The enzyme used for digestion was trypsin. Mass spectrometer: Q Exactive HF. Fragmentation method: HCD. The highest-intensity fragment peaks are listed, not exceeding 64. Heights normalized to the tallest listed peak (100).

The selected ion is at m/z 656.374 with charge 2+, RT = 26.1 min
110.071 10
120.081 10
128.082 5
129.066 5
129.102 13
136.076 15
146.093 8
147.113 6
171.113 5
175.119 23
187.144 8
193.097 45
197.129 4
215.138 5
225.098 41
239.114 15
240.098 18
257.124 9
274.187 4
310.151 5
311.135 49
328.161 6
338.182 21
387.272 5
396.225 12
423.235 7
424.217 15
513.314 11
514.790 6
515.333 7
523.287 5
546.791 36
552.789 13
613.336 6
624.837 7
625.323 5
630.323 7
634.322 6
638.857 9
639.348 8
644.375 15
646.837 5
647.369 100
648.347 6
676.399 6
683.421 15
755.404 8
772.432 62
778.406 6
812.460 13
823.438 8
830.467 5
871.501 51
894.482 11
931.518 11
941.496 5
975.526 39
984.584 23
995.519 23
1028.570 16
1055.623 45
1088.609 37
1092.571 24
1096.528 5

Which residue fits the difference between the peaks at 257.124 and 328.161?
Subtraction gives 71.037, which matches the residue mass of alanine (A) (71.037).

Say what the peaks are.
647.369: parent-H2O++; 772.432: y6; 871.501: y7; 311.135: b3-NH3; 1055.623: y9; 175.119: y1; 984.584: y8; 240.098: b2-NH3; 644.375: y5; 239.114: b2-H2O; 424.217: b4-NH3; 257.124: b2; 755.404: y6-NH3; 423.235: b4-H2O; 515.333: y4; 328.161: b3; 310.151: b3-H2O; 387.272: y3; 523.287: b5-NH3; 274.187: y2

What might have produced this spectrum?
QQALVQEQLVR (firm, 99%)

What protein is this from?
Coiled-coil-helix-coiled-coil-helix domain containing 6b (F2P81_012918, A0A6A4STD2), residues 4 to 14; number of other genes with the same peptide: 1.

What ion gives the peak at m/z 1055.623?
m/z 1055.623 represents y9, namely the last 9 residues (ALVQEQLVR), charge 1+.